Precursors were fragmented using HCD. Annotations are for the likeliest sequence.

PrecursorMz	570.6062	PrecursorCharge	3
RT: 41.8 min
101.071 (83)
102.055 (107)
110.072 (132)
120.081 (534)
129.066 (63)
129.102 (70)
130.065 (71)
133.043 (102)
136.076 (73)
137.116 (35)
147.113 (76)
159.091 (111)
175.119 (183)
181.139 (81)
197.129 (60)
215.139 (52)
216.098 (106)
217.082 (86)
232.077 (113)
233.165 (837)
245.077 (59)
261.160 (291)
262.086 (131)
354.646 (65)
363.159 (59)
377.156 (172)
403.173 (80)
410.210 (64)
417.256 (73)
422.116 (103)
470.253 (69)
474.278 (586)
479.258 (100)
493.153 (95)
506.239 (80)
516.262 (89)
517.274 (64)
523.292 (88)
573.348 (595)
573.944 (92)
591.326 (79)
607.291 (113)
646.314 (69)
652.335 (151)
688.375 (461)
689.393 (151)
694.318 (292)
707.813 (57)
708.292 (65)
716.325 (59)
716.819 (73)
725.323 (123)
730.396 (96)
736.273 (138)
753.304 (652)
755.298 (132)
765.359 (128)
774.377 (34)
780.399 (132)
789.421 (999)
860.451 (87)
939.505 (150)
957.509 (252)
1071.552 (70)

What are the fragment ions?
y3+ +KRN: 417.256
y4+ +G: 474.278
y5+ +V: 573.348
y6+ +D: 688.375
y7+ +T: 789.421
y8+ +A: 860.451
y9+ +P: 957.509
y9++: 479.258
y10+ +N: 1071.552
b2+ +LF: 261.160
b6+: 753.304
y9-H2O+: 939.505
y9-H2O++: 470.253
y13-H2O++: 716.325
y13-NH3++: 716.819
b6-NH3+: 736.273
a2+: 233.165
internal TD: 217.082
internal AC[+57.0215]: 232.077
internal M[+15.9949]N: 262.086
internal C[+57.0215]M[+15.9949]N: 422.116
internal AC[+57.0215]M[+15.9949]N: 493.153
imm F: 120.081
imm C(cam): 133.043

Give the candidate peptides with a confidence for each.
LFAC[+57.0215]M[+15.9949]NPATDVGKRN 0.99